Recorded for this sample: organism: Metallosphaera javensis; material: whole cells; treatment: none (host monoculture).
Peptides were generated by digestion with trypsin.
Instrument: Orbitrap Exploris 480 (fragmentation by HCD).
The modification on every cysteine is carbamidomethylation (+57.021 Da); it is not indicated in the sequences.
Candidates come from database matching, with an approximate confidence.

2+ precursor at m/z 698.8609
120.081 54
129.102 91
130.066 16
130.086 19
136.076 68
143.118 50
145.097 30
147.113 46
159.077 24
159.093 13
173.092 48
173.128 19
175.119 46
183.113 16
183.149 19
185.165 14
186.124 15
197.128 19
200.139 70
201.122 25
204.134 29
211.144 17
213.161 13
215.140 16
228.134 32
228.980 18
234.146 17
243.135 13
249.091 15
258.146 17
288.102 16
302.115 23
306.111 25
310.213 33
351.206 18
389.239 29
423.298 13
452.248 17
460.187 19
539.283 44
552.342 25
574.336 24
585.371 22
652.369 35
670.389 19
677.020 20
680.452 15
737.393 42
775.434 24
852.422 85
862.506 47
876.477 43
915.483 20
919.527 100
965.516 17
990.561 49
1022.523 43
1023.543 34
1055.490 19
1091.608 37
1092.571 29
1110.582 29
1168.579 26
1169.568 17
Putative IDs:
1) TGM(+15.99)TAGPILSTFGK, near certain
Precursor mass error: +0.3 ppm
Intensity explained: 35%
Backbone bonds with an ion: 11 of 13
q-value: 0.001
Observed mass: 1395.707 Da
Peptide ends: one end was not made by the enzyme
Peak assignments:
mz,ion
147.113,y1
204.134,y2
351.206,y3
452.248,y4
539.283,y5
652.369,y6
862.506,y8
919.527,y9
990.561,y10
1091.608,y11
159.077,b2
306.111,b3
129.102,y1-H2O
130.086,y1-NH3
186.124,y2-H2O
288.102,b3-H2O
460.187,b5-H2O
120.081,F immonium